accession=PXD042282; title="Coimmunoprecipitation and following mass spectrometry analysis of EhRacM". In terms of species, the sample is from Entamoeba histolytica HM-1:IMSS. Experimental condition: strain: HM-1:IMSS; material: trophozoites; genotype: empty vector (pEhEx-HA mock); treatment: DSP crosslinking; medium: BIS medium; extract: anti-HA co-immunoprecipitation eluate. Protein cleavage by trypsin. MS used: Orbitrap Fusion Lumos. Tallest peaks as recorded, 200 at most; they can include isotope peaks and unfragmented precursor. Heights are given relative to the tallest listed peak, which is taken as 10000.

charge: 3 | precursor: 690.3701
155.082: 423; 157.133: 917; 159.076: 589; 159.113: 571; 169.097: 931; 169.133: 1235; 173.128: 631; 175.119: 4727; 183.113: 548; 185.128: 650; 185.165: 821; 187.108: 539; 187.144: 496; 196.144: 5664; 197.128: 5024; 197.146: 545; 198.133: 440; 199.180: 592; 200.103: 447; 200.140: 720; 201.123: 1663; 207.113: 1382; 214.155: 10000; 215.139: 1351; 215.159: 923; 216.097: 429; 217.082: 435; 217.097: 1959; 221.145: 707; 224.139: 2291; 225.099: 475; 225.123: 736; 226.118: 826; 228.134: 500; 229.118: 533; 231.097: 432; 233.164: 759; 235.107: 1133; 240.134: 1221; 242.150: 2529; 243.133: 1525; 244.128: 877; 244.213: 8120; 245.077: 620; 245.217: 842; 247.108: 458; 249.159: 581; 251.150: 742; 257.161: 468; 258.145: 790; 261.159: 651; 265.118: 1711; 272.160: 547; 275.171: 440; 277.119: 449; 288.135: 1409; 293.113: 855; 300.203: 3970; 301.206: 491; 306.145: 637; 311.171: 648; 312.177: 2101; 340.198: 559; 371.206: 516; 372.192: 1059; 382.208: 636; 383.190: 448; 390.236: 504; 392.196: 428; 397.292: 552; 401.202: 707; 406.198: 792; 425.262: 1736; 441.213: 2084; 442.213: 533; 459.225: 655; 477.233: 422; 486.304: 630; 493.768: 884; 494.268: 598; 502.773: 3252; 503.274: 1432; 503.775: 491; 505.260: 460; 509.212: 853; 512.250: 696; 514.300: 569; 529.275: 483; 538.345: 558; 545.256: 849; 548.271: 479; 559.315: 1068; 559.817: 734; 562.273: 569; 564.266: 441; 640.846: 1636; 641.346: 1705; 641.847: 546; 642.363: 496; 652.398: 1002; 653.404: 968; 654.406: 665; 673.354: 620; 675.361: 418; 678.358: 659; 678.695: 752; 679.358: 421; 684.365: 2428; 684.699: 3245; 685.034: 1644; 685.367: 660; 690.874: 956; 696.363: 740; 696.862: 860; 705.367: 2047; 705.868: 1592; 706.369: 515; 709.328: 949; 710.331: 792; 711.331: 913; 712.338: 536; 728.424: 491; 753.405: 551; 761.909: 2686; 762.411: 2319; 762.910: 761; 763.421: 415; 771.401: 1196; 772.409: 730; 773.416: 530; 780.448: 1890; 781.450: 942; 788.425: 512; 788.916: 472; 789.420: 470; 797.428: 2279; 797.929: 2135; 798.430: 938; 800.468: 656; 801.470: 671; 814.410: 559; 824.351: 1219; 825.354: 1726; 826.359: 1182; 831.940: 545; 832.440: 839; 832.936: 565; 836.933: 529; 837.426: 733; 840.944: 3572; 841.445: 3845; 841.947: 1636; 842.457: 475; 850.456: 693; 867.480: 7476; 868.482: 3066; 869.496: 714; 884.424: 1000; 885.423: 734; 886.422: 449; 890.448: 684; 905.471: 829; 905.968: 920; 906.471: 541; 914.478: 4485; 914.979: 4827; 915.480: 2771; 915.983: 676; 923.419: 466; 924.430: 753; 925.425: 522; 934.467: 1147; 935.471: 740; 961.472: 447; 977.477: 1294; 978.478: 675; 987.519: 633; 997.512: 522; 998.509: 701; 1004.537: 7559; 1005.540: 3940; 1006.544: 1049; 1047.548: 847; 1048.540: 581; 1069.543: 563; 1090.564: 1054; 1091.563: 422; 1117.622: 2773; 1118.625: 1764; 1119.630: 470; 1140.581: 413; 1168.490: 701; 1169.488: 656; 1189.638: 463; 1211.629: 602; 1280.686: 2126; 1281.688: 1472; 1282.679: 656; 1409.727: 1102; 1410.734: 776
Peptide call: QIFSALEYLHSQNIIHR (prob. 99%)
Mods: none
Calculated monoisotopic mass: 2068.0854 Da
Matched intensity: 64%
Protein's organism: Entamoeba histolytica
Precursor neutral mass: 2068.088 Da
Residues whose order the peaks leave open: Q1-I2, Q12-N13
Interpreted peaks:
| m/z | ion |
|---|---|
| 157.133 | internal AL-CO |
| 159.076 | internal SA |
| 175.119 | y1 |
| 185.128 | internal AL |
| 200.140 | internal NI-CO |
| 207.113 | internal FS-CO |
| 214.155 | a2 |
| 215.139 | internal LE-CO |
| 215.159 | a2 M+1 |
| 216.097 | internal SQ |
| 217.097 | internal FS-H2O |
| 224.139 | b2-H2O |
| 225.099 | internal HS |
| 225.123 | b2-NH3 |
| 228.134 | internal NI |
| 233.164 | internal IF-CO |
| 235.107 | internal FS |
| 242.150 | b2 |
| 243.133 | internal LE |
| 251.150 | internal LH |
| 261.159 | internal IF |
| 265.118 | internal EY-CO |
| 272.160 | internal SAL |
| 288.135 | internal FSA-H2O |
| 293.113 | internal EY |
| 306.145 | internal FSA |
| 312.177 | y2 |
| 371.206 | b3-H2O |
| 372.192 | b3-NH3 |
| 401.202 | internal SALE |
| 406.198 | internal LEY |
| 425.262 | y3 |
| 459.225 | b4-NH3 |
| 477.233 | internal ALEY |
| 493.768 | y8-H2O++ |
| 494.268 | y8-H2O++ M+1 |
| 502.773 | y8++ |
| 503.274 | y8++ M+1 |
| 503.775 | y8++ M+2 |
| 529.275 | b5-H2O |
| 538.345 | y4 |
| 559.315 | y9++ |
| 559.817 | y9++ M+1 |
| 640.846 | y10++ |
| 641.346 | y10++ M+1 |
| 641.847 | y10++ M+2 |
| 642.363 | b6-H2O |
| 684.365 | parent-H2O+++ |
| 684.699 | parent-H2O+++ M+1 |
| 685.034 | parent-H2O+++ M+2 |
| 685.367 | parent-H2O+++ M+3 |
| 696.363 | y11-H2O++ |
| 696.862 | y11-H2O++ M+1 |
| 705.367 | y11++ |
| 705.868 | y11++ M+1 |
| 706.369 | y11++ M+2 |
| 761.909 | y12++ |
| 762.411 | y12++ M+1 |
| 762.910 | y12++ M+2 |
| 771.401 | b7-H2O |
| 772.409 | b7-H2O M+1 |
| 773.416 | b7-H2O M+2 |
| 780.448 | y6 |
| 781.450 | y6 M+1 |
| 788.425 | y13-H2O++ |
| 788.916 | y13-NH3++ |
| 789.420 | y13-NH3++ M+1 |
| 797.428 | y13++ |
| 797.929 | y13++ M+1 |
| 798.430 | y13++ M+2 |
| 814.410 | b14-NH3++ |
| 831.940 | y14-H2O++ |
| 832.440 | y14-H2O++ M+1 |
| 832.936 | y14-H2O++ M+2 |
| 840.944 | y14++ |
| 841.445 | y14++ M+1 |
| 841.947 | y14++ M+2 |
| 850.456 | y7-NH3 |
| 867.480 | y7 |
| 868.482 | y7 M+1 |
| 905.471 | y15-H2O++ |
| 905.968 | y15-H2O++ M+1 |
| 906.471 | y15-H2O++ M+2 |
| 914.478 | y15++ |
| 914.979 | y15++ M+1 |
| 915.480 | y15++ M+2 |
| 915.983 | y15++ M+3 |
| 934.467 | b8-H2O |
| 935.471 | b8-H2O M+1 |
| 987.519 | y8-NH3 |
| 1004.537 | y8 |
| 1005.540 | y8 M+1 |
| 1006.544 | y8 M+2 |
| 1047.548 | b9-H2O |
| 1117.622 | y9 |
| 1118.625 | y9 M+1 |
| 1119.630 | y9 M+2 |
| 1280.686 | y10 |
| 1281.688 | y10 M+1 |
| 1409.727 | y11 |
| 1410.734 | y11 M+1 |
Looks chimeric with: NKPSIIFVDEVDSLC(cam)SSR [z=3] - b3 340.198, y4 509.212, y6 709.328, b7 800.468, y7 824.351, y8 923.419